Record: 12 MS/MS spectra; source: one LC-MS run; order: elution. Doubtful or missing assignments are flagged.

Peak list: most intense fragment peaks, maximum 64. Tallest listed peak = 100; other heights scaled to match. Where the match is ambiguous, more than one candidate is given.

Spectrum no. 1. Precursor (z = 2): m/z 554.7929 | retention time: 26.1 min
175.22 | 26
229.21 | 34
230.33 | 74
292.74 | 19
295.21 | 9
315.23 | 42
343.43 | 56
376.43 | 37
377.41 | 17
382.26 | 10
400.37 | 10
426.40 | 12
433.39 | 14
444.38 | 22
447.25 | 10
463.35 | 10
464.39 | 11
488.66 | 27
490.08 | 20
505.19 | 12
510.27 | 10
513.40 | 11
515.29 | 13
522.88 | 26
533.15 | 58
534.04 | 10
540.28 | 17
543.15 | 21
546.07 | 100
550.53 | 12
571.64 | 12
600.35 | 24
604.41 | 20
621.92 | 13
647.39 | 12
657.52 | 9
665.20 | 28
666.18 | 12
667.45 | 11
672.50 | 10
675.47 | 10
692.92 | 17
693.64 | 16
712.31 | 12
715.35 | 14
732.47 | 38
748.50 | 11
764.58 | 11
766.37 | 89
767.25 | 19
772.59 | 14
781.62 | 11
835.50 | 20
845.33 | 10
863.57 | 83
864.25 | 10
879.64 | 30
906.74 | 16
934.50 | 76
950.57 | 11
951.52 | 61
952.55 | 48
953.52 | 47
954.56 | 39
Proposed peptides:
#1 (+229.16)-LTC(+57.02)AGMAR, near certain
Mass error: -1.7 ppm
Peptide ends: one end was not made by the enzyme
Fragment matches:
y(1)	175.22
y(2)-NH3	229.21
a(1)	315.23
b(1)	343.43
b(2)-H2O	426.40
b(2)	444.38
y(5)	505.19
parent-H2O 2+	546.07
b(3)	604.41
b(4)-H2O	657.52
b(4)	675.47
b(5)	732.47
y(7)	766.37
y(7) isotope	767.25
b(6)	863.57
b(7)	934.50

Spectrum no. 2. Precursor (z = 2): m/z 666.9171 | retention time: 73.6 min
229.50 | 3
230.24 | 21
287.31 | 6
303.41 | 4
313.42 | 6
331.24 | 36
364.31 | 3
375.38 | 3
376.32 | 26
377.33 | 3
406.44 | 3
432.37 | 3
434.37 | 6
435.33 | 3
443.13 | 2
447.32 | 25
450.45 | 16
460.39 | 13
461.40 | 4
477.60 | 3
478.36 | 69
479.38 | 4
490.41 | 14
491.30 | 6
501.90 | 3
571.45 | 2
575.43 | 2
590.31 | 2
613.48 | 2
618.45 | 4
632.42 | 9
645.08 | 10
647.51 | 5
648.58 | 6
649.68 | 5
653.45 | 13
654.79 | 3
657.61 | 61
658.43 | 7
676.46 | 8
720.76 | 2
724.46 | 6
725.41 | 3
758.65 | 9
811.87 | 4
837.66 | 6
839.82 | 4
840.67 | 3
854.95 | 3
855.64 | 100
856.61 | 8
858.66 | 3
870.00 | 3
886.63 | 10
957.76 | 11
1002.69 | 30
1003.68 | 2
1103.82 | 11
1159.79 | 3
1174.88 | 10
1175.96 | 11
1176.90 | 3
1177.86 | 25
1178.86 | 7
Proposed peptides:
#1 (+229.16)-TFPTPIAK(+229.16), near certain
Mass error: -1.7 ppm
Fragment matches:
a(1)	303.41
b(1)	331.24
y(1)	376.32
y(1) isotope	377.33
y(2)	447.32
a(2)	450.45
b(2)-H2O	460.39
b(2)-H2O isotope	461.40
b(2)	478.36
b(2) isotope	479.38
y(7) 2+	501.90
b(3)	575.43
y(4)	657.61
b(4)	676.46
y(5)	758.65
y(6)-H2O	837.66
y(6)	855.64
y(6) isotope	856.61
b(6)	886.63
b(7)	957.76
y(7)	1002.69
y(7) isotope	1003.68

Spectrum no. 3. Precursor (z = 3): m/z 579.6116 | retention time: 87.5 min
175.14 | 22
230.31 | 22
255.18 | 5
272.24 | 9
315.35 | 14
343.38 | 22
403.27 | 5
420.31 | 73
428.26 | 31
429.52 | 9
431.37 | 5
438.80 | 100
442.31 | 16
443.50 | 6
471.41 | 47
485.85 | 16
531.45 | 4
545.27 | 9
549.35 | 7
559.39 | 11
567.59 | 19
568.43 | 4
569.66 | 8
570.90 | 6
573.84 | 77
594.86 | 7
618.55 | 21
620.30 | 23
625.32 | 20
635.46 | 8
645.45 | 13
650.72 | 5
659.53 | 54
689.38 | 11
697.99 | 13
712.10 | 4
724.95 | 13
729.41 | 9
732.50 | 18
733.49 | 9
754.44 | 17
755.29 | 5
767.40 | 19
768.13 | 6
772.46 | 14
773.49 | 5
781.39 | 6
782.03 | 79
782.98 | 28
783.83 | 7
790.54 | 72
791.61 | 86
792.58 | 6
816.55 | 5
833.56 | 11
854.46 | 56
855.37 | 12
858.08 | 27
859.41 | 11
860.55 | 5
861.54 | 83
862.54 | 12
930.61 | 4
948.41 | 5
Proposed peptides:
#1 (+229.16)-IQFNESFAEMNR with a sodium ion in place of a proton (+21.982 Da); the site is not settled, very likely
Fragment matches:
y(1)	175.14
y(2)-NH3	272.24
a(1)	315.35
b(1)	343.38
y(3)-NH3	403.27
y(3)	420.31
b(5) 2+	442.31
b(2)	471.41
b(6) 2+	485.85
y(4)	549.35
b(7) 2+	559.39
parent-H2O 3+	573.84
b(8) 2+	594.86
b(3)	618.55
y(5)	620.30
b(9) 2+	659.53
y(11) 2+	697.99
b(10) 2+	724.95
b(4)	732.50
b(4) isotope	733.49
y(6)	767.40
b(11) 2+	782.03
y(7)	854.46
y(7) isotope	855.37

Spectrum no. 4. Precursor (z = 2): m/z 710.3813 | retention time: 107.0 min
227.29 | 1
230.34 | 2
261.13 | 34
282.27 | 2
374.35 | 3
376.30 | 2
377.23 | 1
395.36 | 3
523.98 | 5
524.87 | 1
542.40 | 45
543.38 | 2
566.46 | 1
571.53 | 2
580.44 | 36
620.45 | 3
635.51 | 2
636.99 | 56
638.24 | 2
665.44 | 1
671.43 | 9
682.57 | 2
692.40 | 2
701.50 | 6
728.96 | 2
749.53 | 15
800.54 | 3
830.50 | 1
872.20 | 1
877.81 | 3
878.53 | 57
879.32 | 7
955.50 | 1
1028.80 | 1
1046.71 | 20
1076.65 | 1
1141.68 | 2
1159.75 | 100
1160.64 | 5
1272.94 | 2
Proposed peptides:
#1 (+229.16)-NYLEQ(+0.98)PAILE, near certain
Mass error: -1.1 ppm
Fragment matches:
y(2)	261.13
y(3)	374.35
y(5)	542.40
y(5) isotope	543.38
b(3)	620.45
y(6)	671.43
parent-H2O 2+	701.50
b(4)	749.53
y(7)	800.54
b(5)	878.53
b(7)	1046.71
b(8)-H2O	1141.68
b(8)	1159.75
b(8) isotope	1160.64
b(9)	1272.94

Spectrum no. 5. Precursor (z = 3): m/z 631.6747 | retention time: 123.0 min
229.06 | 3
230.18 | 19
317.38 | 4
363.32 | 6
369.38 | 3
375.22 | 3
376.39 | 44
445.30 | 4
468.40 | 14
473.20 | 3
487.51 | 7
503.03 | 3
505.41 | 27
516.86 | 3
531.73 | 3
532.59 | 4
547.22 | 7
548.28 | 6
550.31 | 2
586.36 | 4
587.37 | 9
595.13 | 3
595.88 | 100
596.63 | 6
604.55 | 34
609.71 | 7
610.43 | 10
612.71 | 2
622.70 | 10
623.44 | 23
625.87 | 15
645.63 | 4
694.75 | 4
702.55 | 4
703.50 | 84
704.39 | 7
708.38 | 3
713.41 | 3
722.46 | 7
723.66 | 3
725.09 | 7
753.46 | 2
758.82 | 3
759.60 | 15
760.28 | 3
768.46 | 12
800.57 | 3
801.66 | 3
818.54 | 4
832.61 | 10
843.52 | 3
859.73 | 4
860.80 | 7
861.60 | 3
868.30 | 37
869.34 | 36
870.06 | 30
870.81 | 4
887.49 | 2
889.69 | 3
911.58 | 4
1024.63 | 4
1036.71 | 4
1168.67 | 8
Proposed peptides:
#1 (+229.16)-SQYNFIADVVEK(+229.16), carrying a sodium ion in place of a proton (+21.982 Da) at an undetermined site, very likely
Fragment matches:
b(1)	317.38
y(1)	376.39
b(2)	445.30
y(2)	505.41
b(8) 2+	595.88
y(3)	604.55
parent-H2O 3+	625.87
y(4)	703.50
b(4)	722.46
b(4) isotope	723.66
y(10) 2+	725.09
b(11) 2+	759.60
y(6)	911.58
y(7)	1024.63

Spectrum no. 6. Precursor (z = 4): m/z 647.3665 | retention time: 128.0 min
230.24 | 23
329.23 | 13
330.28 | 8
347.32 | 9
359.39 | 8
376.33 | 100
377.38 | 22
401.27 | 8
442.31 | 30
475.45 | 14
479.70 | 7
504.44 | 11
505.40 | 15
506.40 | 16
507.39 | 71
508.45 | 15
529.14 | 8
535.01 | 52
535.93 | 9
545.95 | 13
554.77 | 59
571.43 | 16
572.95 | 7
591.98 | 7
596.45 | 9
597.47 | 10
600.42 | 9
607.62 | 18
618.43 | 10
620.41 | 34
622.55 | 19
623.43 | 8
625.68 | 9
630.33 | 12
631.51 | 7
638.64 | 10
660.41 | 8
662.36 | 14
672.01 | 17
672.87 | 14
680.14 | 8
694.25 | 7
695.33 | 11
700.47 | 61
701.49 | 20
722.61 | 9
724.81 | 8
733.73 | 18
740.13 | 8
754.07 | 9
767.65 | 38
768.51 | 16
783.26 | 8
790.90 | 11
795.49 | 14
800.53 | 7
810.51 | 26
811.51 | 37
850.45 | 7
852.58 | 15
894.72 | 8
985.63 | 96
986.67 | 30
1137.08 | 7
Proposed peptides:
#1 (+229.16)-VLEEVADK(+229.16)PQTEFLMK(+229.16) plus a sodium ion in place of a proton (+21.982 Da), site not determined, very likely
Fragment matches:
b(1)	329.23
y(1)-NH3	359.39
y(1)	376.33
y(1) isotope	377.38
b(2)	442.31
y(2)	507.39
y(2) isotope	508.45
y(9) 3+	535.01
b(3)	571.43
y(3)	620.41
b(8) 2+	672.01
b(4)	700.47
b(4) isotope	701.49
y(4)	767.65
y(4) isotope	768.51
b(6)-H2O	852.58
y(11) 2+	894.72
b(7)	985.63
b(7) isotope	986.67

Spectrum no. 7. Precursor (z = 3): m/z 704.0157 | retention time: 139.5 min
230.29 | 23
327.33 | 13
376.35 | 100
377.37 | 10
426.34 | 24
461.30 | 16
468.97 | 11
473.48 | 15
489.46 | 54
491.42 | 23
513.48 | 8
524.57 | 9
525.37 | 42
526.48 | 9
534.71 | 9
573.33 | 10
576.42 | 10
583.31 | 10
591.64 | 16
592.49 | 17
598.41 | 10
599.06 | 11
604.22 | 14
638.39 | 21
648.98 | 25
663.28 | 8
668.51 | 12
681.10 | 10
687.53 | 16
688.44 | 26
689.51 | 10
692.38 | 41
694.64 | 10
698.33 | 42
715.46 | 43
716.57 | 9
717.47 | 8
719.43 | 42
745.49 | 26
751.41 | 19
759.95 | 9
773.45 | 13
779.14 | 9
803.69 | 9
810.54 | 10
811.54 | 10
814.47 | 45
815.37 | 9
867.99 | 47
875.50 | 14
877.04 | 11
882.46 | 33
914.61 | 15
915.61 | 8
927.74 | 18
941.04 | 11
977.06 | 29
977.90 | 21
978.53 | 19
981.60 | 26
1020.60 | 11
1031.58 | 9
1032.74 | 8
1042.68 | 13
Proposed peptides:
#1 (+229.16)-MGAPEAGMAEYLFDK(+229.16), carrying a sodium ion in place of a proton (+21.982 Da) at an undetermined site, very likely
Fragment matches:
y(1)	376.35
y(1) isotope	377.37
b(3)	489.46
y(2)	491.42
b(10) 2+	599.06
y(3)	638.39
b(5)	715.46
b(5) isotope	716.57
y(4)	751.41
b(13) 2+	810.54
b(14) 2+	867.99
y(14) 2+	875.50
y(5)	914.61
y(5) isotope	915.61

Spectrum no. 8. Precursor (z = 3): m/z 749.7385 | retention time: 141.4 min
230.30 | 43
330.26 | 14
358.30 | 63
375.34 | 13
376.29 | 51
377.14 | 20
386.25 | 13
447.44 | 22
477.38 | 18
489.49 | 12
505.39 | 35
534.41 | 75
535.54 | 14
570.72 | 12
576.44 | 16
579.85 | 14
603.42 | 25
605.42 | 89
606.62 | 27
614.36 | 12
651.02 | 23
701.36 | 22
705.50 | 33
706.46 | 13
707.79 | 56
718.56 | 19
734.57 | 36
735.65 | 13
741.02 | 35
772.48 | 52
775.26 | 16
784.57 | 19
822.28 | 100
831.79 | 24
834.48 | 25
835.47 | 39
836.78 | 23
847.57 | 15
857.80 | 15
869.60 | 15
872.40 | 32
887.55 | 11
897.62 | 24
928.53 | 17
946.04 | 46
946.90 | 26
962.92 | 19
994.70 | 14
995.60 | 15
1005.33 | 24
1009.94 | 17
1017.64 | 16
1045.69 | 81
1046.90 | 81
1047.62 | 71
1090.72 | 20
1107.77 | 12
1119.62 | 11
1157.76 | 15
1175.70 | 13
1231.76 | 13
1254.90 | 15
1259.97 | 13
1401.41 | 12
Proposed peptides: no reliable match

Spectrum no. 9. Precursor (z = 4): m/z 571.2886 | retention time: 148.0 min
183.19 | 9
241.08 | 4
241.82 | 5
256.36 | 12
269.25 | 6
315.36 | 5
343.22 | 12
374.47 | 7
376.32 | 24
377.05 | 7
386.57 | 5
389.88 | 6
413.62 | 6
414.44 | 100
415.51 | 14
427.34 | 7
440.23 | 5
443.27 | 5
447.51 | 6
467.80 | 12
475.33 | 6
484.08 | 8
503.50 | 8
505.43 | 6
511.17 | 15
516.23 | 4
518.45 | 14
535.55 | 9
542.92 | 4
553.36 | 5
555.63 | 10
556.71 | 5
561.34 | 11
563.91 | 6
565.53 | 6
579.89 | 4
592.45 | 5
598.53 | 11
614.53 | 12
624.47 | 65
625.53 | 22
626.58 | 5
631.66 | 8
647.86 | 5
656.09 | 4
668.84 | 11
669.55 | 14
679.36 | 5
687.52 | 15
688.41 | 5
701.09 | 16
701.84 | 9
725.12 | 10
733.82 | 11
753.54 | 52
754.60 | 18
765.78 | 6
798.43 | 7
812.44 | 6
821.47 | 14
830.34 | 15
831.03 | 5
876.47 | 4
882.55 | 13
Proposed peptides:
#1 (+229.16)-IAPLEEGM(+15.99)LPFNLAEAQR plus a calcium ion in place of two protons (+37.947 Da), site not determined, likely
#2 (+229.16)-IAPLEEGMLP(+15.99)FNLAEAQR with a calcium ion in place of two protons (+37.947 Da) (unlocalised), long shot
The site of the modification is ambiguous.
Fragment matches, assuming the first:
b(3) 2+	256.36
a(1)	315.36
b(1)	343.22
b(2)	414.44
b(2) isotope	415.51
b(4)	624.47
b(4) isotope	625.53
y(12) 2+	701.09
y(6)	725.12
b(5)	753.54
b(5) isotope	754.60
y(14) 2+	830.34
b(6)	882.55

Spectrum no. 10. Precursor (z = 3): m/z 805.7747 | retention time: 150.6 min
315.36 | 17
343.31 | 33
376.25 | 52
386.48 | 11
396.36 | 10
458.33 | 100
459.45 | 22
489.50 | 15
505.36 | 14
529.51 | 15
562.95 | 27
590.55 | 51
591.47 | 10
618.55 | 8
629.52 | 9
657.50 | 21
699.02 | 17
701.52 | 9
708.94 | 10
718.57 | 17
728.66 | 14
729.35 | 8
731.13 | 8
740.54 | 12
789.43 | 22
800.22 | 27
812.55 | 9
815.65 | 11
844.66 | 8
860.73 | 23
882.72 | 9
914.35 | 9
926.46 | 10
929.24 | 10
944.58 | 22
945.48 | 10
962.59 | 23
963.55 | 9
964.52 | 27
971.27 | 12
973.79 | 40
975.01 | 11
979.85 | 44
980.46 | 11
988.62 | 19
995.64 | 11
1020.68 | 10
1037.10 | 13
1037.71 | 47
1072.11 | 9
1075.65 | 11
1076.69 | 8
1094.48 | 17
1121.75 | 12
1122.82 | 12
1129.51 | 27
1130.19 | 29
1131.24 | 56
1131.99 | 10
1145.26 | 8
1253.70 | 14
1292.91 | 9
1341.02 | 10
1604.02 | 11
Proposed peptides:
#1 (+229.16)-LDAQASFLSEELAAQTIK(+229.16) and a sodium ion in place of a proton (+21.982 Da), position not fixed by the fragments, very likely
Fragment matches:
a(1)	315.36
b(1)	343.31
y(1)	376.25
b(2)	458.33
b(2) isotope	459.45
y(2)	489.50
b(3)	529.51
y(8) 2+	562.95
y(3)	590.55
y(3) isotope	591.47
y(9)-H2O 2+	618.55
a(4)	629.52
b(4)	657.50
y(4)-NH3	701.52
y(4)	718.57
b(5)	728.66
y(5)	789.43
parent-H2O 3+	800.22
b(6)	815.65
y(13) 2+	844.66
y(6)	860.73
b(7)	962.59
b(7) isotope	963.55
y(7)	973.79
y(16) 2+	979.85
b(17) 2+	1020.68
y(17) 2+	1037.10
b(8)	1075.65
b(8) isotope	1076.69
y(9)	1253.70
y(10)	1341.02

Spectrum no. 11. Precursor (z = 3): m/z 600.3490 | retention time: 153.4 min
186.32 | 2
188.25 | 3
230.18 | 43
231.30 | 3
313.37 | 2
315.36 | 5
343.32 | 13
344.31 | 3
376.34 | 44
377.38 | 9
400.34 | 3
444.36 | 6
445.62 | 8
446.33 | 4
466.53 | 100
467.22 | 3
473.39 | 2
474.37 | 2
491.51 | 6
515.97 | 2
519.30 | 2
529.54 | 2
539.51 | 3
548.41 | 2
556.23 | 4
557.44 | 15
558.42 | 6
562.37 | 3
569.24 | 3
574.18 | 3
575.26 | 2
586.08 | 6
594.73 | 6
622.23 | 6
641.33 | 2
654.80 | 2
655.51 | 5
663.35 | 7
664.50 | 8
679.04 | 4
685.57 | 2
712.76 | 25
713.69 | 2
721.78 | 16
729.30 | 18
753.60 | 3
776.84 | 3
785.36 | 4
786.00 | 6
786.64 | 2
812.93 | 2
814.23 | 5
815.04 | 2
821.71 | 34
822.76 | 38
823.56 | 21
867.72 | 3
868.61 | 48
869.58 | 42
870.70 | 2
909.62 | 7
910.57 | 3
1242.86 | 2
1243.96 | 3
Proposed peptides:
#1 (+229.16)-ITLPVDFVTADK(+229.16) and a sodium ion in place of a proton (+21.982 Da), position not fixed by the fragments, very likely
Fragment matches:
a(1)	315.36
b(1)	343.32
y(1)	376.34
y(1) isotope	377.38
b(2)	444.36
y(2)-H2O	473.39
y(2)-NH3	474.37
y(2)	491.51
b(3)-H2O	539.51
b(3)	557.44
b(3) isotope	558.42
y(3)	562.37
y(4)	663.35
b(11) 2+	712.76
y(11) 2+	729.30
b(5)	753.60
y(6)	909.62
y(6) isotope	910.57
y(9)	1242.86

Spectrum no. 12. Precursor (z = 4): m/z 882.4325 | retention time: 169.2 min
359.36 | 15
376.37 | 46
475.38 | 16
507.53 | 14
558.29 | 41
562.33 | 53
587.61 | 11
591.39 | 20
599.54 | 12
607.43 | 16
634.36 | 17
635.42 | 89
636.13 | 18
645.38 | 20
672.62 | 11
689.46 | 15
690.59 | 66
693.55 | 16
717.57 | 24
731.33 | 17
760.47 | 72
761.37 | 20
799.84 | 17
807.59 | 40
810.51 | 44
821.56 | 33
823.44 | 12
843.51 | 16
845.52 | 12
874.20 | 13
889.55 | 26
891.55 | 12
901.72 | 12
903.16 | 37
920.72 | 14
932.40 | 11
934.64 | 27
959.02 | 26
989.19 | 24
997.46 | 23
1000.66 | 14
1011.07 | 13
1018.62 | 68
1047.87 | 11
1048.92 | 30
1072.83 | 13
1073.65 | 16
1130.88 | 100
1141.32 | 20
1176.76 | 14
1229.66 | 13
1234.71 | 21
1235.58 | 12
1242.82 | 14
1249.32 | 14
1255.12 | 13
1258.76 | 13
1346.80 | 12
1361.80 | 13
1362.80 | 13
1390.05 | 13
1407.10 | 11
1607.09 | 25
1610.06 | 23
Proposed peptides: unassigned

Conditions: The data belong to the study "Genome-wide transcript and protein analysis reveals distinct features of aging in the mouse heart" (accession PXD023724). The sample derives from Mus musculus. The enzyme used for digestion was trypsin. These are CID spectra acquired on Orbitrap Fusion. Fragments were measured at unit resolution, so match them within 0.5 m/z.